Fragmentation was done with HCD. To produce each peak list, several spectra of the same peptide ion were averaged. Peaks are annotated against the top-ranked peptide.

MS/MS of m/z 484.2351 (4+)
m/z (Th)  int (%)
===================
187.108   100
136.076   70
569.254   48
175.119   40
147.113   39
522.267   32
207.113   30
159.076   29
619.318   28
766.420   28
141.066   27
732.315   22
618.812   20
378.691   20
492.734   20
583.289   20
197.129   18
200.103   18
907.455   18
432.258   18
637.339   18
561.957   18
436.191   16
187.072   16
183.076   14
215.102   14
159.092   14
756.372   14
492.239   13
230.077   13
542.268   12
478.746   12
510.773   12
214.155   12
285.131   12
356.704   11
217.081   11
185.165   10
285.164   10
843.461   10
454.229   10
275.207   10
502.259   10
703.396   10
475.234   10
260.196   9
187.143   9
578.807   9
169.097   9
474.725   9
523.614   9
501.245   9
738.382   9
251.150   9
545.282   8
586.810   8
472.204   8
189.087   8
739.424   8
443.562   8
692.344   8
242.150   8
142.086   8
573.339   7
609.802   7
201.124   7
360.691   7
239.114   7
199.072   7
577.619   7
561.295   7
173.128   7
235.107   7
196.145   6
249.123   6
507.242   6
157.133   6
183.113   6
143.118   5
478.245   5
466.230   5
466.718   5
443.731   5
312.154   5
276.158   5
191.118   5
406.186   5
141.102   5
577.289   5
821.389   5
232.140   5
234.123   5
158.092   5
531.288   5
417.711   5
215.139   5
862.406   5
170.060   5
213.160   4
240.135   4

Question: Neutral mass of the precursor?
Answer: A neutral mass of 1932.911 Da follows from (m/z − 1.00728) × 4.

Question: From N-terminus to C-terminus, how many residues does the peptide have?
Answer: 17 residues.

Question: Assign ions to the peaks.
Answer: {"175.119": "y1 +R", "232.140": "y2 +G", "432.258": "y4 +TV", "285.164": "y5²⁺ +H", "739.424": "y7 +GL", "443.731": "y8²⁺ +M(ox)", "583.289": "y15³⁺", "187.072": "b2 +GE", "158.092": "y1-NH3", "276.158": "y5-H2O²⁺", "406.186": "b7-NH3²⁺", "159.076": "a2", "136.076": "Y immonium"}

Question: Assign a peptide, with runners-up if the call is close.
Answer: GEDLREQGYM(ox)GLHTVGR (prob. 99%)

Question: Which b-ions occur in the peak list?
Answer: b2.

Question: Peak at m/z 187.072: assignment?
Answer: m/z 187.072 is due to b2, that is, the first 2 residues (GE), charge 1+.

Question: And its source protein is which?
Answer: Peptidase B (pepB, P37095), residues 149 to 165.

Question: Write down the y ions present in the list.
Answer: y1, y2, y4, y5, y7, y8 and y15.